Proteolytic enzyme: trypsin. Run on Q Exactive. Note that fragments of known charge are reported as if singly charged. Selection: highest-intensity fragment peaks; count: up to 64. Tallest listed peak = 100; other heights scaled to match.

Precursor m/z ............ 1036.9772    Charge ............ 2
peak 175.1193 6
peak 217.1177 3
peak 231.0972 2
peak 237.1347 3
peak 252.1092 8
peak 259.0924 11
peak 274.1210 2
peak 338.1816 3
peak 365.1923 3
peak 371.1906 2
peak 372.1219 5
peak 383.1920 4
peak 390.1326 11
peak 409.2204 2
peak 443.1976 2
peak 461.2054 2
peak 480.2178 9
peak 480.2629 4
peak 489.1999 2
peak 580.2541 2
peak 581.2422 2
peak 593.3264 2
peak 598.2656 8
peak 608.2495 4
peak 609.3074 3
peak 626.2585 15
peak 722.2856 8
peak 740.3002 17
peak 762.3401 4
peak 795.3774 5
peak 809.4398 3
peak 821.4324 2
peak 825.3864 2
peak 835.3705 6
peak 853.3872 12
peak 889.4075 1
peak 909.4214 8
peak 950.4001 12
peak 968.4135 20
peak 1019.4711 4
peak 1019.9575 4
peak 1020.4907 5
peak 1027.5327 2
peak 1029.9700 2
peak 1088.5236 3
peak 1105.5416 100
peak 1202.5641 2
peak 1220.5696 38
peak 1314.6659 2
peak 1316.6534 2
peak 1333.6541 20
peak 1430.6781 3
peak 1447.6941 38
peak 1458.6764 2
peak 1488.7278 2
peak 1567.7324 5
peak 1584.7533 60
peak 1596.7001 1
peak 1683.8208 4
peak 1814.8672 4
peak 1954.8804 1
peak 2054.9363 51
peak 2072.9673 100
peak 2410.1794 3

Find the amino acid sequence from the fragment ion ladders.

Given a precursor m/z of 1036.9772 and a charge of 2+, the neutral mass equals 2071.940 Da.

Reading from the C-terminal end, the y series starts at water plus a proton (19.018):
y1 175.1193: +156.1015 = R
y2 338.1816: +163.0623 = Y
y3 409.2204: +71.0388 = A
y? 795.3774: +386.1570 = a gap that this step does not resolve
y? 909.4214: +114.0440 = N
y? 1105.5416: +196.1202 = possibly P + V
y? 1220.5696: +115.0280 = D
y? 1333.6541: +113.0845 = L/I
y? 1447.6941: +114.0400 = N
y? 1584.7533: +137.0592 = H
y? 1683.8208: +99.0675 = V
y? 1814.8672: +131.0464 = M
From the last y ion up to MH+: 258.08 = a gap consistent with E + E

In the b series, reading runs from the N-terminus and begins at a proton (1.007):
b2 259.0924: +258.0851 = a gap consistent with E + E
b3 390.1326: +131.0402 = M
b4 489.1999: +99.0673 = V
b5 626.2585: +137.0586 = H
b6 740.3002: +114.0417 = N
b7 853.3872: +113.0870 = L/I
b8 968.4135: +115.0263 = D

These steps get as far as [258.0851 Da]MVHNLD[196.1202 Da]N[386.1570 Da]AYR, leaving the gaps open. Any L could be I.

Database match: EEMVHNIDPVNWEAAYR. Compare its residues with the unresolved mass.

The gap of 258.0851 is EE, calculated 258.085.
The gap of 196.1202 is PV, calculated 196.121.
The gap of 386.1570 is WEA, calculated 386.159.
Peptide mass: 2071.942 Da (calculated).

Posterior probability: 99%
Annotated peaks:
1105.5416,y9
1584.7533,y13
1220.5696,y10
1447.6941,y12
968.4135,b8
1333.6541,y11
740.3002,b6
626.2585,b5
950.4001,b8-H2O
853.3872,b7
390.1326,b3
259.0924,b2
480.2178,int. HNID
909.4214,y7
598.2656,a5
722.2856,b6-H2O
252.1092,int. HN
175.1193,y1
835.3705,b7-H2O
372.1219,b3-H2O
795.3774,y6
1567.7324,y13-NH3
1814.8672,y15
1683.8208,y14
608.2495,b5-H2O
1430.6781,y12-NH3
365.1923,int. HNI
237.1347,int. VH
338.1816,y2
1088.5236,y9-NH3
409.2204,y3
489.1999,b4
825.3864,a7
1202.5641,y10-H2O
231.0972,a2
461.2054,a4